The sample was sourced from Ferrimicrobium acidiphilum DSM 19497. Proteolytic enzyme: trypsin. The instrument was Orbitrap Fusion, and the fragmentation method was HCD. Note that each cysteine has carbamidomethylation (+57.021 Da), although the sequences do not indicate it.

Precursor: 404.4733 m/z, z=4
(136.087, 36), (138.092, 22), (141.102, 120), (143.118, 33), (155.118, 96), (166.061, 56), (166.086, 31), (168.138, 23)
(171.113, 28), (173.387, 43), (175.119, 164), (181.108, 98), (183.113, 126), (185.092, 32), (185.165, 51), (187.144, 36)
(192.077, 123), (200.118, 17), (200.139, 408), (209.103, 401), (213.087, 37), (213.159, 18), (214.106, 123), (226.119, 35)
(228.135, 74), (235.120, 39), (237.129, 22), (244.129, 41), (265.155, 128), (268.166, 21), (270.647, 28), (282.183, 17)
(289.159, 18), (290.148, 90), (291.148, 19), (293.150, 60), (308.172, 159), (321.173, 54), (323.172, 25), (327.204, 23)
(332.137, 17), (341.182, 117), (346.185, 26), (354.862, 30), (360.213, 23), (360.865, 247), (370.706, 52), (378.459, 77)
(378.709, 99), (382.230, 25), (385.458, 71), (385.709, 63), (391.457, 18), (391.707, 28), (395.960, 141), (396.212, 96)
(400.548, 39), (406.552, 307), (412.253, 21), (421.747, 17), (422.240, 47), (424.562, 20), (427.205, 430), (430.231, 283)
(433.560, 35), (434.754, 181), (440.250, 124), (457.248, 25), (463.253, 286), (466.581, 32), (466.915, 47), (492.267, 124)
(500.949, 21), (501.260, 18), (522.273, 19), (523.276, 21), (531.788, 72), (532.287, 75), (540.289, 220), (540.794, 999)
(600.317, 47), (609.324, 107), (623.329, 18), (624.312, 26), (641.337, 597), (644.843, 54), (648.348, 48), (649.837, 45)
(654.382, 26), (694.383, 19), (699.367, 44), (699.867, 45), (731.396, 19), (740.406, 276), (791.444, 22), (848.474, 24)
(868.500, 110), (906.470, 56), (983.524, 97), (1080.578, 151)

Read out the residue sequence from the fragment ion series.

Precursor at m/z 404.4733 and 4+, hence neutral mass 1613.864 Da.

y ions read from the C-terminal end; the starting point is water plus a proton (19.018):
y1 175.119: +156.101 = R
y2 290.148: +115.029 = D
y3 427.205: +137.057 = H
y4 540.289: +113.084 = L/I
y5 641.337: +101.048 = T
y6 740.406: +99.069 = V
y7 868.500: +128.094 = K
y8 983.524: +115.024 = D
y9 1080.578: +97.054 = P
From the last y ion up to MH+: 534.29 = an open gap

Start at 1.007 (a proton) and follow the b series from the N-terminus:
b2 228.135: +227.128 = maybe A + R, or L/I + N, or Q + V; order not shown
b3 327.204: +99.069 = V

Across the two ladders, b 327.204 to the complement of y 1080.578: 208.10 = maybe A + H; order not shown

Result: <227.128>V<208.10>PDKVTLHDR, incomplete where a mass is shown. Leu and Ile weigh the same, so both are written L.

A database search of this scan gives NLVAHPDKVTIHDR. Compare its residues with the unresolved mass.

NL accounts for the 227.128 gap (calc. 227.127).
AH accounts for the 208.10 gap (calc. 208.096).
Whole peptide: calculated 1613.864 Da, measured 1613.864.

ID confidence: 99%
Matched peaks:
mz,ion
143.118,int VA-CO
171.113,int VA
175.119,y1
181.108,int AH-CO
185.092,int PD-CO
185.165,int LV-CO
200.139,a2
209.103,int AH
213.087,int PD
213.159,int LV
214.106,y3^2
228.135,b2
235.120,int HP
244.129,int DK
270.647,y4^2
290.148,y2
308.172,int VAH
321.173,y5^2
327.204,b3
341.182,int PDK
360.865,y9^3
370.706,y6^2
406.552,y10^3
427.205,y3
430.231,y11^3
434.754,y7^2
440.250,int PDKV
463.253,y12^3
492.267,y8^2
500.949,y13^3
531.788,y9-H2O^2
532.287,y9-H2O^2 iso1
540.289,y4
540.794,y9^2
600.317,y10-H2O^2
609.324,y10^2
623.329,y5-H2O
624.312,y5-NH3
641.337,y5
644.843,y11^2
654.382,int PDKVTI
694.383,y12^2
740.406,y6
868.500,y7
983.524,y8
1080.578,y9